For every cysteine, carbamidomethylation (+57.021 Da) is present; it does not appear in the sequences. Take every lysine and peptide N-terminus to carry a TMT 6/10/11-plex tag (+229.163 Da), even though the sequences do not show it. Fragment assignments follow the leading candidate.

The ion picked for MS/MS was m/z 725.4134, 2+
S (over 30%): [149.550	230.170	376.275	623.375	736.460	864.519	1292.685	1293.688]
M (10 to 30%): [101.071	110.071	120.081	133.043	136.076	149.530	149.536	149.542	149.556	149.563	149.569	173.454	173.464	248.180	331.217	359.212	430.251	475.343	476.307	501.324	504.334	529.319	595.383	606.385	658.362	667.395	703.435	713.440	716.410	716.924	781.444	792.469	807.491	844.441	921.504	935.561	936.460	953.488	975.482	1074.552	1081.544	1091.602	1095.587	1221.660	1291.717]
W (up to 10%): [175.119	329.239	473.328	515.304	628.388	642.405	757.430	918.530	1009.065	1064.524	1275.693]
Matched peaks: 230.170 -> whole tag | 376.275 -> y_1 | 658.362 -> b_4 | 529.319 -> b_3 | 359.212 -> b_1 | 792.469 -> y_4 | 975.482 -> b_6 | 716.410 -> prec-H2O++ | 1091.602 -> y_7 | 475.343 -> y_2 | 921.504 -> y_5 | 844.441 -> b_5 | 606.385 -> y_3 | 331.217 -> a_1 | 501.324 -> a_3 | 1074.552 -> b_7
Plausible peptides:
* EGIEWMVK (secure, 99%)
Modified residues: only the fixed ones | Matched intensity: 34% | Cleavages seen: 6 of 7 | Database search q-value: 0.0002 | Species: Homo sapiens
Looks chimeric with: EAVIAAAFAK [z=2] - 430.251 -> b_2 | 642.405 -> b_4 | 713.440 -> b_5 | 736.460 -> y_5 | 807.491 -> y_6

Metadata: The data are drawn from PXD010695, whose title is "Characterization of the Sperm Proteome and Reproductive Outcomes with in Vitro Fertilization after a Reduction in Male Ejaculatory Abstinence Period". Sample source (organism): Homo sapiens. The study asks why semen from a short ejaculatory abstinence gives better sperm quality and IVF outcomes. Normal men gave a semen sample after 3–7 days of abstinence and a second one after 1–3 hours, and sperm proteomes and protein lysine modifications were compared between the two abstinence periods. The sample: material: sperm from semen; clinical group: normal. Proteins were proteolysed with trypsin. The mass spectrometer used was Orbitrap Fusion, with HCD as the fragmentation method.